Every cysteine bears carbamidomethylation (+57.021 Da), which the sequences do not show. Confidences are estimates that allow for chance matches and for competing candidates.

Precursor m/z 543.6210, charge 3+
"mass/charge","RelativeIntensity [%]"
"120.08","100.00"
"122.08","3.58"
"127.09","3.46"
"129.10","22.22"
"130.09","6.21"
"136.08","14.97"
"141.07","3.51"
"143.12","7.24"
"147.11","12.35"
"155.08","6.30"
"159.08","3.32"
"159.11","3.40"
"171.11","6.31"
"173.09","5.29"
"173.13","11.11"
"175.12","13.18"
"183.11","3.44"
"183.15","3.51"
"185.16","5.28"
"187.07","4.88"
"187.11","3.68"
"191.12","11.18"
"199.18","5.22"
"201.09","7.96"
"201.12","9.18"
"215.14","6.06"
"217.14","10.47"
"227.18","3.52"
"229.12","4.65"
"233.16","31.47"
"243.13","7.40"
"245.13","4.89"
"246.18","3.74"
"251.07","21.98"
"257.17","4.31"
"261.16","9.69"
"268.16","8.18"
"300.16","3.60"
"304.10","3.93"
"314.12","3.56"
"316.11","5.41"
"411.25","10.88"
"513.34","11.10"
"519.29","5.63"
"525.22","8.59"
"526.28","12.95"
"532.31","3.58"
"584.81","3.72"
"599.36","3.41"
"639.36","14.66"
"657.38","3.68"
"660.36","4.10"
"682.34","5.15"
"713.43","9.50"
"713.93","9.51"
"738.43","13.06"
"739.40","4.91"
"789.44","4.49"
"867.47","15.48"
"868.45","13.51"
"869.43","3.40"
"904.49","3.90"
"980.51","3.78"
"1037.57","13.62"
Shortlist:
#1 FLEAMGLEVLDHVR	0.99
Modified residues: none
Formula: C73H117N19O21S
Precursor mass error: +1.2 ppm
Matched intensity: 51%
Backbone bonds with an ion: 9 of 13
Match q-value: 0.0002
Measured neutral mass: 1627.841 Da
Order taken from the database: F1-L2, E3-A4, G6-L7, H12-V13
Peak assignments:
175.12	y(1)
411.25	y(3)
526.28	y(4)
639.36	y(5)
738.43	y(6)
867.47	y(7)
1037.57	y(9)
519.29	y(9)^2
584.81	y(10)^2
261.16	b(2)
233.16	a(2)
143.12	int GL-CO
171.11	int GL
173.09	int EA-CO
201.09	int EA
201.12	int EV-CO
215.14	int LE-CO
229.12	int EV
243.13	int LE
300.16	int GLE
120.08	Imm-F

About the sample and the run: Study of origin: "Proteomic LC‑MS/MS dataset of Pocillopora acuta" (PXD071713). Material from Pocillopora acuta was analysed. Sample details: material: whole larvae (pool of 10); time: planula larva. Digestion enzyme: trypsin. Spectra were acquired by HCD fragmentation; the instrument was Q Exactive HF.